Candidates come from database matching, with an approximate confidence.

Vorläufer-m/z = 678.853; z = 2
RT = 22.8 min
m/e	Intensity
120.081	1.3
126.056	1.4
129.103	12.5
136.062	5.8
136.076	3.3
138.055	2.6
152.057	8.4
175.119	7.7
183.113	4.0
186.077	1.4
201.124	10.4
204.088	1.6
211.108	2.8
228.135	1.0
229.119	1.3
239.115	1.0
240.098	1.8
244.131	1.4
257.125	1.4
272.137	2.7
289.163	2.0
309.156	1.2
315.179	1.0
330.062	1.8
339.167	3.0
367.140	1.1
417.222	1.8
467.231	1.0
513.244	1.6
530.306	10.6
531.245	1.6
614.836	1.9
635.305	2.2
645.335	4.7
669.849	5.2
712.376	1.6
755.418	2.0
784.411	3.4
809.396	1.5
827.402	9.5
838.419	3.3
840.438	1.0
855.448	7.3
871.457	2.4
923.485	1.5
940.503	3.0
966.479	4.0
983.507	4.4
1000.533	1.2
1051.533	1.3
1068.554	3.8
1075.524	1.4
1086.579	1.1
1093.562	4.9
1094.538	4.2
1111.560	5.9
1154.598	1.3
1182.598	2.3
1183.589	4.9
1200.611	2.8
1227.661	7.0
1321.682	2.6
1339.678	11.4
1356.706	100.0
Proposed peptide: EVQQARDLQNR
Certainty: 0.99
PTMs: none
Chemical formula: C54H93N21O20
Explained intensity: 64%
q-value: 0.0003
Protein: FAS-associated death domain protein (FADD, Q13158)
Position in protein: 179-189
Protein's organism: Homo sapiens
Measured neutral mass: 1355.691 Da
Fragment ions:
y1+: 175.119
a2+: 201.124
b2-H2O+: 211.108
b2+: 229.119
y2-NH3+: 272.137
y2+: 289.163
b3-H2O+: 339.167
y3+: 417.222
b4-H2O+: 467.231
y4+: 530.306
y5+: 645.335
prec-H2O++: 669.849
b6+: 712.376
y6-NH3+: 784.411
b7-H2O+: 809.396
b7+: 827.402
y7-NH3+: 855.448
y8-NH3+: 983.507
y8+: 1000.533
b9+: 1068.554
y9-NH3+: 1111.560
a10+: 1154.598
b10+: 1182.598
y10+: 1227.661
prec+: 1356.706

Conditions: Taxon: Homo sapiens. Sample conditions: material: lung tumor tissue; clinical group: non-small cell lung carcinoma; extract: MHC class I immunoprecipitation (W6/32), eluted peptides. The spectra come from peptides that were not subjected to protease digestion. The peptides were measured on orbitrap.